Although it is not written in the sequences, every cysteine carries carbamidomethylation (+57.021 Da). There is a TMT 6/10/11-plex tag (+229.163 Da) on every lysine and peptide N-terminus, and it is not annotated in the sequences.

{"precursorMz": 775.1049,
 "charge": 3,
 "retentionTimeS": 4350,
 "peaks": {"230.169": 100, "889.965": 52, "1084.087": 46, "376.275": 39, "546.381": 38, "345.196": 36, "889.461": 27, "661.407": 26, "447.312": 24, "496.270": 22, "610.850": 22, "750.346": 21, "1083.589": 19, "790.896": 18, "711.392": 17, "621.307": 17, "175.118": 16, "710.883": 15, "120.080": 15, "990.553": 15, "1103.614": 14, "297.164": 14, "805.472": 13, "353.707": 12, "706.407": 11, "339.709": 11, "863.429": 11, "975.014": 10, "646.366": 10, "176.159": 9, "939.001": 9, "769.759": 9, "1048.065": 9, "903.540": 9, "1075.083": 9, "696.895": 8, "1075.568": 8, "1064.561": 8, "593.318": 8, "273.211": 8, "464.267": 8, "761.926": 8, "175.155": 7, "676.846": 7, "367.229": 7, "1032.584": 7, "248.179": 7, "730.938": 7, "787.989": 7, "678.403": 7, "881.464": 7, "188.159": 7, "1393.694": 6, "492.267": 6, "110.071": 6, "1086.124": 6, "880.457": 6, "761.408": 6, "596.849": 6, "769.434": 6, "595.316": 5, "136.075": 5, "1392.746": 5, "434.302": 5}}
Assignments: 120.080 (imm F), 230.169 (tag ion), 345.196 (b1), 376.275 (y1), 447.312 (y2), 464.267 (a2), 492.267 (b2), 546.381 (y3), 593.318 (a3), 610.850 (b6^2+), 621.307 (b3), 646.366 (b7^2+), 661.407 (y4), 710.883 (b8^2+), 730.938 (y9^2+), 750.346 (b4), 769.434 (precursor-17^3+), 863.429 (b5), 880.457 (b11-18^2+), 889.461 (b11^2+), 889.965 (b11^2+ isotope), 903.540 (y6), 939.001 (b12^2+), 1032.584 (y7), 1103.614 (y8)
Leading candidate: DFEELKAEEIDVAK (prob. 0.99)
Mods: only the fixed ones
Chemical formula: C96[13C]12H174N19[15N]3O33
Theoretical neutral mass: 2322.2927 Da
Precursor error: +0.1 ppm
Cleavages seen: 12 of 13
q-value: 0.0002
Protein: Microtubule-associated protein 1B (Map1b, P14873)
Position in protein: 836-849
Measured neutral mass: 2322.293 Da

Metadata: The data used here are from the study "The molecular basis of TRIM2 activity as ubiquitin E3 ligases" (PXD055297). Species in the dataset: Homo sapiens and Mus musculus. Protease: trypsin. Tandem mass spectra were obtained by HCD.